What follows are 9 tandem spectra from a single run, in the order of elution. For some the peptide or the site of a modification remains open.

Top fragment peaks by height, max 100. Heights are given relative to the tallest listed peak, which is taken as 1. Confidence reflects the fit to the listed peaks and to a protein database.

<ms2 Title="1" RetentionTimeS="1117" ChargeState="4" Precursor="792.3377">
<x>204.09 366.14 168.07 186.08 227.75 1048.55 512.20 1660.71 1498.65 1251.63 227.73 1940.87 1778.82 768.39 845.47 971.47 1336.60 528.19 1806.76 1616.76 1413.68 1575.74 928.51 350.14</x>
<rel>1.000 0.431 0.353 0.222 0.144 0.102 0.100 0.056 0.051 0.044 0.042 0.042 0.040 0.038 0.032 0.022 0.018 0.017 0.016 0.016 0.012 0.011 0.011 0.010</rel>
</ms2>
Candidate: unidentified

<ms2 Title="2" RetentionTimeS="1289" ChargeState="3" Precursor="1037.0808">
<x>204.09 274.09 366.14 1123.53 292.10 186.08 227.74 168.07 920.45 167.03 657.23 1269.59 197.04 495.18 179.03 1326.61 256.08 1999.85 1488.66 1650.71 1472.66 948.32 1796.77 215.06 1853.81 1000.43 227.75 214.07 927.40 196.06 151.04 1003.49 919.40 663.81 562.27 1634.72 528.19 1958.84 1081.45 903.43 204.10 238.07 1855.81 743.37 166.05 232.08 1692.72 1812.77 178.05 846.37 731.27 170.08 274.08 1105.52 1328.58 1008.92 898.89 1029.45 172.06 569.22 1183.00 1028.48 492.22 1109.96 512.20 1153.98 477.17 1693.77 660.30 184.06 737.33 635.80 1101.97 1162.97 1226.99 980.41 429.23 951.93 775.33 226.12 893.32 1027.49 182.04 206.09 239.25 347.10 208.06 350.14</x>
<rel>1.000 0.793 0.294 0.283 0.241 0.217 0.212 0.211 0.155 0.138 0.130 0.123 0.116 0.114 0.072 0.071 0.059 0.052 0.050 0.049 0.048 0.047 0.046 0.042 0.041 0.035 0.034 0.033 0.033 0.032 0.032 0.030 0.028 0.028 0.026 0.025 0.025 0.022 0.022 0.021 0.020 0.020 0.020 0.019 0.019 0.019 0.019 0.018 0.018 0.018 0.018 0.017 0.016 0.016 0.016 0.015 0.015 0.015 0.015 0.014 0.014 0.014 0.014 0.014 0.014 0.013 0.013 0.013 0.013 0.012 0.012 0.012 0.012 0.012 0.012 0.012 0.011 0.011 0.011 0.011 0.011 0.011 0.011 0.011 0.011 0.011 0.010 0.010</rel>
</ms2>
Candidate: LSVEC[+57.0215]AN[+2188.7775]K [very likely, 90%]
PTMs: carbamidomethylation on C5 and an N-glycan of composition HexNAc4Hex4Fuc1NeuAc2 on N7
Backbone bonds with an ion: 2 of 7
Annotation: y4 = 492.22; b4 = 429.23; b6 = 660.30; HexNAc-2H2O = 168.07; HexNAc-H2O = 186.08; HexNAc = 204.09; NeuAc-H2O = 274.09; NeuAc = 292.10; HexHexNAc = 366.14; HexHexNAcFuc = 512.20; Hex2HexNAc = 528.19; Y1^2+ = 562.27; HexHexNAcNeuAc = 657.23; Y2^2+ = 663.81; Y0 = 920.45; Y1 = 1123.53; Y1+Fuc = 1269.59; Y2 = 1326.61; Y2+Fuc = 1472.66; Y3 = 1488.66; Y4 = 1650.71; Y5 = 1812.77

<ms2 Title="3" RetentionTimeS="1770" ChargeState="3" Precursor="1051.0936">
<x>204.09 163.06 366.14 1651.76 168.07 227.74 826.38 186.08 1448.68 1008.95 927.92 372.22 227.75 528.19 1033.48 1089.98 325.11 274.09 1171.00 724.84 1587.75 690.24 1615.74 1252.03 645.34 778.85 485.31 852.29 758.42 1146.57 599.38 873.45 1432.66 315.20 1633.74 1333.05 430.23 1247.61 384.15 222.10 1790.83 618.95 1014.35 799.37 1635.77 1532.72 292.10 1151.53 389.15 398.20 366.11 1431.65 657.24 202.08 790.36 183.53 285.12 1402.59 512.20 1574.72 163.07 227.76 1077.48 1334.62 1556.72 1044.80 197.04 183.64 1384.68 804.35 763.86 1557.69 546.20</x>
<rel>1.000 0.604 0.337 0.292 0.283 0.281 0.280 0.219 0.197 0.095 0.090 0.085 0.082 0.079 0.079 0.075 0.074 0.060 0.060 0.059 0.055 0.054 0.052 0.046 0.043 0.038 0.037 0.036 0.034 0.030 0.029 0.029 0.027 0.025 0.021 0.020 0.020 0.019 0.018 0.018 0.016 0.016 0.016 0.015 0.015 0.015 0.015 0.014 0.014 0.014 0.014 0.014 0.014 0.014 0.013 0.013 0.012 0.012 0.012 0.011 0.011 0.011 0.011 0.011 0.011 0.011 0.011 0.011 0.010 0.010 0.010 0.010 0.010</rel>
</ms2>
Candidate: NSTLC[+57.0215]DLC[+57.0215]IGPAK, glycosylated (about 1703 Da of glycan, composition uncertain) [very likely, 90%]
Annotation: y3 = 315.20; y4 = 372.22; y5 = 485.31; y6 = 645.34; y7 = 758.42; y8 = 873.45; y9 = 1033.48; y10 = 1146.57; y11 = 1247.61; b2 = 202.08; b7 = 804.35; b9 = 1077.48; b3-H2O = 285.12; b4-H2O = 398.20; HexNAc-2H2O = 168.07; HexNAc-H2O = 186.08; HexNAc = 204.09; HexHexNAc = 366.14; Hex2HexNAc = 528.19; Y2^3+ = 618.95; Y0^2+ = 724.84; Y1^2+ = 826.38; Y2^2+ = 927.92; Y3^2+ = 1008.95; Y4^2+ = 1089.98; Y5^2+ = 1171.00; Y0 = 1448.68; Y1 = 1651.76; LC[+57.0215]D internal = 389.15

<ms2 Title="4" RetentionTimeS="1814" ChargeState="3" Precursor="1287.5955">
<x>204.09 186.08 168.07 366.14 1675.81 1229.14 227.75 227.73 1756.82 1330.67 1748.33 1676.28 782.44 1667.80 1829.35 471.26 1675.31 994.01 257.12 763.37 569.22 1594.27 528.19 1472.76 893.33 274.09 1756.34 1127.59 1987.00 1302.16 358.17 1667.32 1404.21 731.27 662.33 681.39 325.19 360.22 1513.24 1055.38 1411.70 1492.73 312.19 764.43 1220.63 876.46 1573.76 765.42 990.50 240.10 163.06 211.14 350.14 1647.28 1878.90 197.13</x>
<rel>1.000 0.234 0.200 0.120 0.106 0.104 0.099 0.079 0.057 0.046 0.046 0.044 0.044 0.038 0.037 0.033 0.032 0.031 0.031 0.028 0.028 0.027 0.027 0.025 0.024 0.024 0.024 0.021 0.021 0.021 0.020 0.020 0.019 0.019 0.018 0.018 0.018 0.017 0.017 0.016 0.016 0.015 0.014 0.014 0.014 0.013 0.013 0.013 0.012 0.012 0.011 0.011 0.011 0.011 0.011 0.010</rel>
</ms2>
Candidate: ITQQPLTPASQVN[+1606.5867]LTC[+57.0215]QVQK [very likely, 90%]
PTMs: an N-glycan of composition HexNAc4Hex4Fuc1 on N13 and carbamidomethylation on C16
Backbone bonds with an ion: 7 of 19
Annotation: y5 = 662.33; y6 = 763.37; y7 = 876.46; y8 = 990.50; y13 = 1472.76; b4 = 471.26; b6 = 681.39; b7 = 782.44; b2-H2O = 197.13; b3-H2O = 325.19; b7-H2O = 764.43; HexNAc-2H2O = 168.07; HexNAc-H2O = 186.08; HexNAc = 204.09; HexHexNAc = 366.14; Hex2HexNAc = 528.19; Y0^2+ = 1127.59; Y1^2+ = 1229.14; Y1+Fuc^2+ = 1302.16; Y2^2+ = 1330.67; Y3^2+ = 1411.70; Y4^2+ = 1492.73; Y5^2+ = 1573.76; PL internal = 211.14; QQ internal = 257.12; PLT internal = 312.19; TQQ internal = 358.17

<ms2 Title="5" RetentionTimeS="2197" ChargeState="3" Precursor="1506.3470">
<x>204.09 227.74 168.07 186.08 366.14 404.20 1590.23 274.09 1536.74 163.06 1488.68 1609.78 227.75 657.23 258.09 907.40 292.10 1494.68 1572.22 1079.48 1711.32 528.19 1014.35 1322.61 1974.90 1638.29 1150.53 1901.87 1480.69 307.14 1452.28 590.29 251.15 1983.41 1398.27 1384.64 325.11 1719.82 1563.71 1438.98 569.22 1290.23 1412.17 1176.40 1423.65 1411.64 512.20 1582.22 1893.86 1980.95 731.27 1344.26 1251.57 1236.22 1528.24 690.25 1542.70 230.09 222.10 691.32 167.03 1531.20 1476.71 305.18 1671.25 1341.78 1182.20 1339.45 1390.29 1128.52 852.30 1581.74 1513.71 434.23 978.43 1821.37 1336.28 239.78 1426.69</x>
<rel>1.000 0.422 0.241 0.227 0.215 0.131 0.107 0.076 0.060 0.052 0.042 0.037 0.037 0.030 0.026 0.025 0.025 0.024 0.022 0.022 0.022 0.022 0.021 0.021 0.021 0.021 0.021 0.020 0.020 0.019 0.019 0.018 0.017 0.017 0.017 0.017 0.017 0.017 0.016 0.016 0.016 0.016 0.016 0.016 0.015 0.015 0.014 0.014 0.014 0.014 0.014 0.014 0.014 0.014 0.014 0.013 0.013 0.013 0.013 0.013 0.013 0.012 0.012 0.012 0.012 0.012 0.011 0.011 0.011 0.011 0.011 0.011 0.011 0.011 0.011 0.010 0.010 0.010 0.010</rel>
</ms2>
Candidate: LHPNVTLDGESLVATATATASEEQEGTK carrying about 1648 Da of N-glycan of unsettled composition [very likely, 90%]
Annotation: y3 = 305.18; y4 = 434.23; y6 = 691.32; y8 = 907.40; y9 = 978.43; y10 = 1079.48; y11 = 1150.53; y12 = 1251.57; y13 = 1322.61; y14 = 1423.65; y15 = 1494.68; b2 = 251.15; y15-H2O = 1476.71; HexNAc-2H2O = 168.07; HexNAc-H2O = 186.08; HexNAc = 204.09; HexHexNAc = 366.14; HexHexNAcFuc = 512.20; Hex2HexNAc = 528.19; Y1^2+ = 1536.74; Y1+Fuc^2+ = 1609.78; Y2^2+ = 1638.29; Y2+Fuc^2+ = 1711.32

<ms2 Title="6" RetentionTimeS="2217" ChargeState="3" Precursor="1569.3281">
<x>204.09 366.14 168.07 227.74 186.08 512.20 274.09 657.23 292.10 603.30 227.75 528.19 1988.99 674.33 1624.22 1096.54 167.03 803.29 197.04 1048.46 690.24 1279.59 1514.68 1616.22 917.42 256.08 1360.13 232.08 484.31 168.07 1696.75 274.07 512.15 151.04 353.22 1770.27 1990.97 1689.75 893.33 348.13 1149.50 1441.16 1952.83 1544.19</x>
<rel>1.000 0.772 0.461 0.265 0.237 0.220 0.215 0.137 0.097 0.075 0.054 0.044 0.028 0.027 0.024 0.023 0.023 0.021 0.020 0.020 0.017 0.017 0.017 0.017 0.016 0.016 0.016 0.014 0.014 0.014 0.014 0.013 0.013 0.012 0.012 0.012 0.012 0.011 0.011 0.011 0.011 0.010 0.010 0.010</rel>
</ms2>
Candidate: AVISLLN[+2715.9626]ETMNEAPEETK isolated at M+1 [very likely, 90%]
PTMs: an N-glycan of composition HexNAc5Hex6Fuc1NeuAc2 on N7
Backbone bonds with an ion: 6 of 17
Annotation: y5 = 603.30; y6 = 674.33; y8 = 917.42; y9 = 1048.46; y10 = 1149.50; b5 = 484.31; b4-H2O = 353.22; HexNAc-2H2O = 168.07; HexNAc-H2O = 186.08; HexNAc = 204.09; NeuAc-H2O = 274.09; NeuAc = 292.10; HexHexNAc = 366.14; HexHexNAcFuc = 512.20; Hex2HexNAc = 528.19; HexHexNAcNeuAc = 657.23; Y1^2+ = 1096.54; Y4^2+ = 1360.13; Y5^2+ = 1441.16; Y0 = 1988.99

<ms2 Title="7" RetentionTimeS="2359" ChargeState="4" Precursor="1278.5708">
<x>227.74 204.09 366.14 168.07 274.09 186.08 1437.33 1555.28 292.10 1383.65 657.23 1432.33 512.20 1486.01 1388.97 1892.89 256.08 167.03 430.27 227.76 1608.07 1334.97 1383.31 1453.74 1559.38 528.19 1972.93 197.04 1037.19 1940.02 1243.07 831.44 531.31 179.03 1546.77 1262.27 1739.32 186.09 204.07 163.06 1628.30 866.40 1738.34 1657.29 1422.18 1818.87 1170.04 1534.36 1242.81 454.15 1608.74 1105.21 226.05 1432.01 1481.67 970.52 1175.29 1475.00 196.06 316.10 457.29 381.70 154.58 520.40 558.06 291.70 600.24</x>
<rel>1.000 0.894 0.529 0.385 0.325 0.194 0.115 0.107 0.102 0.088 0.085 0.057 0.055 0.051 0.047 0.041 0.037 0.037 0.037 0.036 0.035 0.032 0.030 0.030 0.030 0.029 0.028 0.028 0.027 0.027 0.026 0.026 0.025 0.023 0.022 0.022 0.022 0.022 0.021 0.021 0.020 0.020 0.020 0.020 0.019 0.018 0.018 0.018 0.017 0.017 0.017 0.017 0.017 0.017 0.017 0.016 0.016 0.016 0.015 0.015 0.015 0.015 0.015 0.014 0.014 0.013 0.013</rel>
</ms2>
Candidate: VDHESLNATPQVAMQVLEIHYTPSVK with an N-glycan of about 2205 Da, composition not settled [very likely, 90%]
Annotation: y4 = 430.27; y5 = 531.31; y7 = 831.44; y17 = 1940.02; y17^2+ = 970.52; b8 = 866.40; HexNAc-2H2O = 168.07; HexNAc-H2O = 186.08; HexNAc = 204.09; NeuAc-H2O = 274.09; NeuAc = 292.10; HexHexNAc = 366.14; Hex2HexNAc = 528.19; HexHexNAcNeuAc = 657.23; Y1^3+ = 1037.19; Y0^2+ = 1453.74; Y1^2+ = 1555.28; Y4^2+ = 1818.87; NA internal = 186.09

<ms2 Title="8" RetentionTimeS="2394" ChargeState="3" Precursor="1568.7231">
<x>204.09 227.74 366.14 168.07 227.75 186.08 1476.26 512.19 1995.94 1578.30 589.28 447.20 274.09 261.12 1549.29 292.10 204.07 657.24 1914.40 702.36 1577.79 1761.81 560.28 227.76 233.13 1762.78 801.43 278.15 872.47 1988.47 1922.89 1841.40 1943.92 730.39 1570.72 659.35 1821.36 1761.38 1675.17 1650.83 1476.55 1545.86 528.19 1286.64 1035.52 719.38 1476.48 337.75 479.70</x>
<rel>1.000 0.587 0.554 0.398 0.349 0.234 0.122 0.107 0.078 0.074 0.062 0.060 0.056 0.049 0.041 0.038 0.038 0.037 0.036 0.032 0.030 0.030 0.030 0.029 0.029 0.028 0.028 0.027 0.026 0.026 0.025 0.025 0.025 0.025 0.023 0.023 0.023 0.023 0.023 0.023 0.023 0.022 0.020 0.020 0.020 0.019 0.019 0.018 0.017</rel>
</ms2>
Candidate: AAPYWIVAPHNLVLSPGENGTLIC[+57.0215]R carrying about 1956 Da of N-glycan of unsettled composition [very likely, 90%]
Annotation: y6 = 719.38; b5 = 589.28; b6 = 702.36; b7 = 801.43; b8 = 872.47; b14 = 1545.86; b20-NH3^2+ = 1035.52; HexNAc-2H2O = 168.07; HexNAc-H2O = 186.08; HexNAc = 204.09; HexHexNAc = 366.14; HexHexNAcFuc = 512.19; Hex2HexNAc = 528.19; Y1^2+ = 1476.26; Y1+Fuc^2+ = 1549.29; Y2^2+ = 1577.79; Y2+Fuc^2+ = 1650.83; PY-CO internal = 233.13; PY internal = 261.12; PYW internal = 447.20; PYWI internal = 560.28; PYWIV internal = 659.35; PYWIVA internal = 730.39; Y2^2+ isotope = 1578.30

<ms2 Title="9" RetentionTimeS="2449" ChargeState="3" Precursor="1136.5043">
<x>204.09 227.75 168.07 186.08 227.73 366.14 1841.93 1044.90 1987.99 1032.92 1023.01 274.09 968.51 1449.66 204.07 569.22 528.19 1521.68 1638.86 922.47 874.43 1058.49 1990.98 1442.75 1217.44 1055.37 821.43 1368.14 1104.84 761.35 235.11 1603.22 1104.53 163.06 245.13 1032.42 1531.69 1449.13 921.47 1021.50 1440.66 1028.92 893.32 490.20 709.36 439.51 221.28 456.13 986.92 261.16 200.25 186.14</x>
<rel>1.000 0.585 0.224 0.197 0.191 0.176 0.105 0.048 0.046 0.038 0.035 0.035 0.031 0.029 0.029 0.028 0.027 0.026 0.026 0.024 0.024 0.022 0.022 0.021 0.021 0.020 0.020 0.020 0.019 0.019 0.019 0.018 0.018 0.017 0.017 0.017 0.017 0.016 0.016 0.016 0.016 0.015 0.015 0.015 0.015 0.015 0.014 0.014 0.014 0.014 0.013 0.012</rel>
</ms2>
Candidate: MTQESALIFPFLN[+1768.6395]K [very likely, 90%]
PTMs: an N-glycan of composition HexNAc4Hex5Fuc1 on N13
Backbone bonds with an ion: 5 of 13
Annotation: y2 = 261.16; b4 = 490.20; b7 = 761.35; b8 = 874.43; b9 = 1021.50; HexNAc-2H2O = 168.07; HexNAc-H2O = 186.08; HexNAc = 204.09; HexHexNAc = 366.14; Hex2HexNAc = 528.19; Y1^2+ = 921.47; Y2^2+ = 1023.01; Y0 = 1638.86; Y1 = 1841.93; Y1+Fuc = 1987.99; FP internal = 245.13

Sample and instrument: The peptides come from proteins digested with trypsin. How were the ions fragmented? By HCD.